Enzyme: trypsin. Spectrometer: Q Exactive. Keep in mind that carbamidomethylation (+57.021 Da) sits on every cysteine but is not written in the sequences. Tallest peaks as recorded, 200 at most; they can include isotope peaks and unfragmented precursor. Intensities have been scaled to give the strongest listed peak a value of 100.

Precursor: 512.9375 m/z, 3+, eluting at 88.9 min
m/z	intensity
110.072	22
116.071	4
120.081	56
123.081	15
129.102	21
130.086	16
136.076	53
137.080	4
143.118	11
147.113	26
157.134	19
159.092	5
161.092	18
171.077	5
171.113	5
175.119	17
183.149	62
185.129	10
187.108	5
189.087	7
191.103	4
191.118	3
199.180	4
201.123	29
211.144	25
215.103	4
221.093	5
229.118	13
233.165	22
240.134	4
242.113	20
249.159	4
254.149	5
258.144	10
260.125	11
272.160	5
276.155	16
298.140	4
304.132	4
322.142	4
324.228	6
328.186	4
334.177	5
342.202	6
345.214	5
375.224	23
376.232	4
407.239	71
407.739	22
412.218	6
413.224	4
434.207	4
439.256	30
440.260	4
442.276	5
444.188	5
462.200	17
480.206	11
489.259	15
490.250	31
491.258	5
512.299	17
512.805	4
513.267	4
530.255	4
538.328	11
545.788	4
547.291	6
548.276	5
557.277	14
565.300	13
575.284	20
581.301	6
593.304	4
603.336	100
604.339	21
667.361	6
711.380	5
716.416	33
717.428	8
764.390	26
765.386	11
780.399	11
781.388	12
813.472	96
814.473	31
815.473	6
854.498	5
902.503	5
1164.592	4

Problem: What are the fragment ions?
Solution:
  129.10 y1-H2O
  130.09 y1-NH3
  136.08 Y immonium
  137.08 Y immonium+i
  147.11 y1
  157.13 AI-CO internal
  161.09 a2
  171.08 b2-H2O
  183.15 PI-CO internal
  185.13 AI internal
  187.11 DV-CO internal
  189.09 b2
  201.12 LD-CO internal
  211.14 PI internal
  215.10 DV internal
  221.09 YG internal
  229.12 LD internal
  242.11 b3-H2O
  254.15 SAI-H2O internal
  258.14 y2-H2O
  260.13 b3
  272.16 SAI internal
  276.16 y2
  324.23 PIL internal
  328.19 LDV internal
  334.18 IYG internal
  342.20 ILD internal
  375.22 y3
  407.24 y7^2
  407.74 y7^2+i
  439.26 PILD internal
  440.26 PILD internal+i
  490.25 y4
  491.26 y4+i
  575.28 b6-H2O
  603.34 y5
  604.34 y5+i
  667.36 PILDVE internal
  716.42 y6
  813.47 y7
  814.47 y7+i
  815.47 y7+2i
  1164.59 y10

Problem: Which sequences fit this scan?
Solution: TSAIYGMPILDVEK [very strong]

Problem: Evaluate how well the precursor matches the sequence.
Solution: Expected m/z 512.9375; deviation +0.1 ppm.